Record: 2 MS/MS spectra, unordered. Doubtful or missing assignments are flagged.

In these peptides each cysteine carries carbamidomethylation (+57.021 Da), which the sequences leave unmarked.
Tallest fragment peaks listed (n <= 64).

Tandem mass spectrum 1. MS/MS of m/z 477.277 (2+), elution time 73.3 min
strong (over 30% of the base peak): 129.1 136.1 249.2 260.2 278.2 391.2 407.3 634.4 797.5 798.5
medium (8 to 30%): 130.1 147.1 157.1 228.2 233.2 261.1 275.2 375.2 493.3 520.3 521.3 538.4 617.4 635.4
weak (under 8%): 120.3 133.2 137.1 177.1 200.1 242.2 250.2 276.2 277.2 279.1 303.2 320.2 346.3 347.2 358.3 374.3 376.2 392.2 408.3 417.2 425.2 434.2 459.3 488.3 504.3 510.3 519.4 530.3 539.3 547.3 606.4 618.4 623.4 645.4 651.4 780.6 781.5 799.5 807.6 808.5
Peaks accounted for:
m/z 147.1: y1
m/z 260.2: y2
m/z 407.3: y3
m/z 520.3: y4
m/z 634.4: y5
m/z 797.5: y6
m/z 157.1: b1
m/z 320.2: b2
m/z 434.2: b3
m/z 547.3: b4
m/z 807.6: b6
m/z 242.2: y2-H2O
m/z 617.4: y5-NH3
m/z 417.2: b3-NH3
m/z 530.3: b4-NH3
m/z 129.1: a1
m/z 136.1: imm(Y)
m/z 408.3: y3 13C
m/z 521.3: y4 13C
m/z 618.4: y5-NH3 13C
m/z 635.4: y5 13C
m/z 798.5: y6 13C
Ranked matches:
- [Carbamyl]-LYNLFLK: 0.75
- something unlisted: 0.25

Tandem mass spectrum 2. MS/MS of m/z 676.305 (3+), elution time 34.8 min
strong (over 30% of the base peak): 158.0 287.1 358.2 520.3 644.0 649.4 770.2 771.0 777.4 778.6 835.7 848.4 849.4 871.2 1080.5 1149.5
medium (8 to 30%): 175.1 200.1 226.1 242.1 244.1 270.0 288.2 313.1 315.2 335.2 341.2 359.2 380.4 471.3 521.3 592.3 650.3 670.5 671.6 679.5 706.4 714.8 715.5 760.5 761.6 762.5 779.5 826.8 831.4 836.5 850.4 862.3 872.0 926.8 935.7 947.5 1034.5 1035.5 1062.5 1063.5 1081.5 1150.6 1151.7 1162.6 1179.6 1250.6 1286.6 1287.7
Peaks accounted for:
m/z 175.1: y1
m/z 335.2: y2
m/z 520.3: y4
m/z 649.4: y5
m/z 777.4: y6
m/z 848.4: y7
m/z 947.5: y8
m/z 1034.5: y9
m/z 1149.5: y10
m/z 1286.6: y11
m/z 644.0: y11²⁺
m/z 679.5: y12²⁺
m/z 714.8: y13²⁺
m/z 835.7: y15²⁺
m/z 871.2: y16²⁺
m/z 935.7: y17²⁺
m/z 158.0: b1
m/z 287.1: b2
m/z 358.2: b3
m/z 471.3: b4
m/z 1080.5: b10
m/z 1179.6: b11
m/z 1250.6: b12
m/z 831.4: y7-NH3
m/z 341.2: b3-NH3
m/z 1062.5: b10-H2O
m/z 359.2: b3 13C
m/z 521.3: y4 13C
m/z 650.3: y5 13C
m/z 849.4: y7 13C
m/z 1035.5: y9 13C
m/z 1063.5: b10-H2O 13C
m/z 1081.5: b10 13C
m/z 1150.6: y10 13C
m/z 1287.7: y11 13C
Ranked matches:
- [Carbamyl]-NEAIQAAHDSVAQEGQCR: 0.75
- something unlisted: 0.25

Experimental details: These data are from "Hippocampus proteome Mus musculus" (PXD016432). The sample derives from Mus musculus. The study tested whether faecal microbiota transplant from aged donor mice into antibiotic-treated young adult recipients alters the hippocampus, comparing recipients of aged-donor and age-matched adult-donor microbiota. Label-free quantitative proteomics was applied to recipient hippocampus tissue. Digestion protease: trypsin. Measured on Orbitrap Fusion ETD (HCD). Expect fragment mass errors of up to 0.5 m/z.